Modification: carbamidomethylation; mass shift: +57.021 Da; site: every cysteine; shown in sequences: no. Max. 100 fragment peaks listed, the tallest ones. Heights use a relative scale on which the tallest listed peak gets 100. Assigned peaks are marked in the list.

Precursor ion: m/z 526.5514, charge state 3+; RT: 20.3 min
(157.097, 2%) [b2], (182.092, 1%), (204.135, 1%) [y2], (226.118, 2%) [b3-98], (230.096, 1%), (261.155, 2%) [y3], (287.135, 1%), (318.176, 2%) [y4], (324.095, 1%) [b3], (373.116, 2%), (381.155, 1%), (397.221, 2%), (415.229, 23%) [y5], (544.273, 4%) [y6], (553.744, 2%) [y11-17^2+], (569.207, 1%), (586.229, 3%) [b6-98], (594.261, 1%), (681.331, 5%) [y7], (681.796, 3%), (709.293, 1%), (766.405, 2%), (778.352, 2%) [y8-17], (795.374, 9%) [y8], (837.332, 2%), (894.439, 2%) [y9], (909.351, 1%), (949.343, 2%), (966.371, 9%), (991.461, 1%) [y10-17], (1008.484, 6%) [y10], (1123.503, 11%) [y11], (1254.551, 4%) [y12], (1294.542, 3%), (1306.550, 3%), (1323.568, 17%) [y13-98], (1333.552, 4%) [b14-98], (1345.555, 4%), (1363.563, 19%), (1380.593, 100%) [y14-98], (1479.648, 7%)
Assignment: VGS(+79.97)MDNVNHEPGGGK
How sure: almost certain, 99%
PTMs: phosphorylation on S3; Formula: C60H97N20O26PS; Precursor error: -1.1 ppm; Matched intensity: 76%; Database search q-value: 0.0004; From protein: Microtubule-associated protein (LOC113042654, A0A6P6JD67); Position in protein: 1168-1182; Measured neutral mass: 1576.632 Da; Order not shown by the fragments: V1-G2, G14-K15

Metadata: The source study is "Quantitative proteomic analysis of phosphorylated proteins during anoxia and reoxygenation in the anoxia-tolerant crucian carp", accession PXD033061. The sample material stems from Carassius carassius. Sample conditions: material: brain; extract: phosphopeptides (TiO2 enrichment). The protease used was trypsin. MS/MS acquired on Q Exactive.